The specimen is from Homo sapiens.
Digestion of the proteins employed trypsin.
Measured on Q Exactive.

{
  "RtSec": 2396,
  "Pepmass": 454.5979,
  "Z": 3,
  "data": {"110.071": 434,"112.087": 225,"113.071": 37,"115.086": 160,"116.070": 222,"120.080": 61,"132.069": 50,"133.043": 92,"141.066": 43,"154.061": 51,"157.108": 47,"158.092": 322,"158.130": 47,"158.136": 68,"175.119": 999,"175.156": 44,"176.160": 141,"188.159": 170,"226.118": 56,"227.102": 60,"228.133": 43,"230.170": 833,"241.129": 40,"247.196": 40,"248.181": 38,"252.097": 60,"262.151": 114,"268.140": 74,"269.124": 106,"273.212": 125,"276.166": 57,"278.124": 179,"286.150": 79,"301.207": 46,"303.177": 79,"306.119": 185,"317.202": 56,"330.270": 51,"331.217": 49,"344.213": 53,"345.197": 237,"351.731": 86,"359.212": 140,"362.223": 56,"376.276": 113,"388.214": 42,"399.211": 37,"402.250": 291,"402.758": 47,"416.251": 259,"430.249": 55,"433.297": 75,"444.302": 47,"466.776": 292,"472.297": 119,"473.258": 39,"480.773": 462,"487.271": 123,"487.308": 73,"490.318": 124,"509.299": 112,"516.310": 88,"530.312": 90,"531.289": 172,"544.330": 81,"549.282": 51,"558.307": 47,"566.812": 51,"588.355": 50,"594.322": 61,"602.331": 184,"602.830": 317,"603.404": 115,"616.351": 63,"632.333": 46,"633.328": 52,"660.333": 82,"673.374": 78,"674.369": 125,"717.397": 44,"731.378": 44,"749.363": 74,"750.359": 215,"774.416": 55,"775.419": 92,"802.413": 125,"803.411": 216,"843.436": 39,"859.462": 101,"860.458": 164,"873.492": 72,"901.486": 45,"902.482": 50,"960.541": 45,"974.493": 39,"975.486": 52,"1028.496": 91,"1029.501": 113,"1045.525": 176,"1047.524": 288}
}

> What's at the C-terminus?
That is arginine (R).

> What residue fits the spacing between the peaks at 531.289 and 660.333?
The step is 129.044; glutamate (E) has residue mass 129.043 and matches it.

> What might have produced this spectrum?
(tmt)-DK(tmt)EEVQR
Probability: 0.99

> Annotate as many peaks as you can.
112.087 → immonium R-NH3
157.108 → y1-H2O
158.092 → y1-NH3
175.119 → y1
230.170 → intact tag
286.150 → y2-NH3
303.177 → y2
317.202 → a1
345.197 → b1
351.731 → b2(2+)
402.250 → y3
416.251 → b3(2+)
480.773 → b4(2+)
509.299 → y6(2+)
530.312 → b5(2+)
531.289 → y4
616.351 → int. K(tmt)EE
660.333 → y5
960.541 → b4

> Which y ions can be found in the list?
y1, y2, y3, y4, y5 and y6.

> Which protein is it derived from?
Nuclear factor NF-kappa-B p100 subunit (NFKB2, Q00653), residues 331 to 337 (shared; other genes: 1).